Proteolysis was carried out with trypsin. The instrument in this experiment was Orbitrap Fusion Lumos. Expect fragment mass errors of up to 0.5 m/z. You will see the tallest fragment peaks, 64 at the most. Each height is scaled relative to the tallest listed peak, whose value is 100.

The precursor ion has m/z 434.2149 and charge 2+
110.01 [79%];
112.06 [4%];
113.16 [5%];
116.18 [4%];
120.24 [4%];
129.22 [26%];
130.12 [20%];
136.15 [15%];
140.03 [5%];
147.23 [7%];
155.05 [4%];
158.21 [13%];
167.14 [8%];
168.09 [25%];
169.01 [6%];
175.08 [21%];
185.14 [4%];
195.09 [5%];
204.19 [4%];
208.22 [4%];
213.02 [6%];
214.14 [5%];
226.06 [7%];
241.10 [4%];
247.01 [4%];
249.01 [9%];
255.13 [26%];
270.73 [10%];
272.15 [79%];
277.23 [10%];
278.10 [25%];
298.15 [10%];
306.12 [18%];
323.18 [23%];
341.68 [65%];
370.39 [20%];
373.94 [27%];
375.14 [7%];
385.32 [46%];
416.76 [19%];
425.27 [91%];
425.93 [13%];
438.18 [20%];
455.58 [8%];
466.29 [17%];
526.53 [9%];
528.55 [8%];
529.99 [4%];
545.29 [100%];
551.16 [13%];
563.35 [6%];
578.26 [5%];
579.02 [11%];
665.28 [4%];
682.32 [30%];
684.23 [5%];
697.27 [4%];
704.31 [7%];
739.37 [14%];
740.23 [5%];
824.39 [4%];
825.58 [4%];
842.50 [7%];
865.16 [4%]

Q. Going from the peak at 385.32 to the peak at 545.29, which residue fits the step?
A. Subtraction gives 159.97, which matches the residue mass of cysteine (C) with carbamidomethylation (160.03).

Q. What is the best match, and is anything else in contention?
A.
#1 QGHC[+57.0215]LPR | 0.99

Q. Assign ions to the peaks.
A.
110.01,immonium H
158.21,a2 or y1-NH3
168.09,b2-H2O
175.08,y1
255.13,y2-NH3
272.15,y2
306.12,b3-NH3
323.18,b3
341.68,y5^2
370.39,y6^2
385.32,y3
425.27,parent-H2O^2
545.29,y4
578.26,b5-H2O
682.32,y5
739.37,y6
740.23,y6 iso1